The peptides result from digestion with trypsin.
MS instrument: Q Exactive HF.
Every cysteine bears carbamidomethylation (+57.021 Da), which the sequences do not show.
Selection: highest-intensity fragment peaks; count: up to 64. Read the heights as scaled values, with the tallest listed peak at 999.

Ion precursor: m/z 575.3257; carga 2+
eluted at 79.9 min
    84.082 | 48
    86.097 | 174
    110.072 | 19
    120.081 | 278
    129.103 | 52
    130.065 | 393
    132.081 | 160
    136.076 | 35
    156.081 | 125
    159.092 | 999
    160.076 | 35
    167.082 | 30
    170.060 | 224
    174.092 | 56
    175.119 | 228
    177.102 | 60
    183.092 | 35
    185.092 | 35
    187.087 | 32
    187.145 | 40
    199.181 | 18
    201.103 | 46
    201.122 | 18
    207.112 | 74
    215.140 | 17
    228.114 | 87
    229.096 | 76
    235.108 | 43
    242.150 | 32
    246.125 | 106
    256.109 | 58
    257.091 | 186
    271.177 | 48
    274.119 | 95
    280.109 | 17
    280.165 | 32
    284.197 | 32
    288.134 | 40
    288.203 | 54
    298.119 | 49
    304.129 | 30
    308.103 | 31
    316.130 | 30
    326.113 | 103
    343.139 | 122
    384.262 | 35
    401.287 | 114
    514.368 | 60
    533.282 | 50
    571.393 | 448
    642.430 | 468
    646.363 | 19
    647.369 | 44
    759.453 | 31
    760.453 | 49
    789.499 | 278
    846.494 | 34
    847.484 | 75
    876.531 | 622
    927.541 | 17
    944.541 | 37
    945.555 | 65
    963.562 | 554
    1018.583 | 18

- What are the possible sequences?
  #1 WSSFAGLLIR (prob. 0.99)

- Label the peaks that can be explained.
  imm L/I (86.097); imm F (120.081); imm W (159.092); y1 (175.119); SF-CO internal (207.112); SF internal (235.108); AGL internal (242.150); a2 (246.125); b2-H2O (256.109); y2-NH3 (271.177); b2 (274.119); GLL internal (284.197); y2 (288.203); b3-H2O (343.139); y3-NH3 (384.262); y3 (401.287); y4 (514.368); y5 (571.393); y6 (642.430); y7 (789.499); y8 (876.531); y9-H2O (945.555); y9 (963.562)

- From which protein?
  C1q domain-containing protein (DPMN_192709, A0A9D4BFD0), residues 275 to 284; the same sequence is also encoded elsewhere (other genes: 2).

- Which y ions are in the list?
  y1, y2, y3, y4, y5, y6, y7, y8 and y9.